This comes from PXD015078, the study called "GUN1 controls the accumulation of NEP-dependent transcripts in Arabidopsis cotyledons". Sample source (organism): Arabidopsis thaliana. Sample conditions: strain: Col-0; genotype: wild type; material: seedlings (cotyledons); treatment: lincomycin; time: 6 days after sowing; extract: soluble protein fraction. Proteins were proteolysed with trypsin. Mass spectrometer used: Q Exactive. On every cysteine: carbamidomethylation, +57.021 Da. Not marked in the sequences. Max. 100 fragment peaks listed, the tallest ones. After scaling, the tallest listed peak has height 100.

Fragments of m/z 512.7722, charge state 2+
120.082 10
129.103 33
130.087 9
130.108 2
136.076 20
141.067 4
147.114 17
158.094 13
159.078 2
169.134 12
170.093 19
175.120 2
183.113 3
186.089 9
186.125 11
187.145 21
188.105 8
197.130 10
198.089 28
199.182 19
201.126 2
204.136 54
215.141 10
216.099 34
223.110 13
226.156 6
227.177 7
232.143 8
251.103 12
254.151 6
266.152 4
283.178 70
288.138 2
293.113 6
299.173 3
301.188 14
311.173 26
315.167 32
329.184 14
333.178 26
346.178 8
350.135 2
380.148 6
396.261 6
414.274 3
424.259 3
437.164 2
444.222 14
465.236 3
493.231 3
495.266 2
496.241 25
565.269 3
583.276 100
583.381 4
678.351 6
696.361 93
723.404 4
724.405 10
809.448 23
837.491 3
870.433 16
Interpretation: GGTLISYEGK
Match probability: 99%
Mods: none
Mass error: +6.0 ppm
Bonds covered: 7 of 9
Neutral mass: 1023.530 Da
Order not fixed by the main ion series: G1-T3
Interpreted peaks:
129.103  y1-H2O
130.087  y1-NH3
130.108  y1-H2O 13C
136.076  immonium Y
141.067  int GT-H2O
147.114  y1
159.078  int GT
183.113  int IS-H2O
186.125  y2-H2O
187.145  int TL-CO
188.105  a3
197.130  int TL-H2O
198.089  b3-H2O
199.182  int LI-CO
201.126  int IS
204.136  y2
215.141  int TL
216.099  b3
223.110  int SY-CO
227.177  int LI
251.103  int SY
293.113  int YE
301.188  a4
311.173  b4-H2O
315.167  y3-H2O
329.184  b4
333.178  y3
350.135  int YEG
380.148  int SYE
424.259  b5-H2O
493.231  int ISYE
496.241  y4
565.269  y5-H2O
583.276  y5
678.351  y6-H2O
696.361  y6
809.448  y7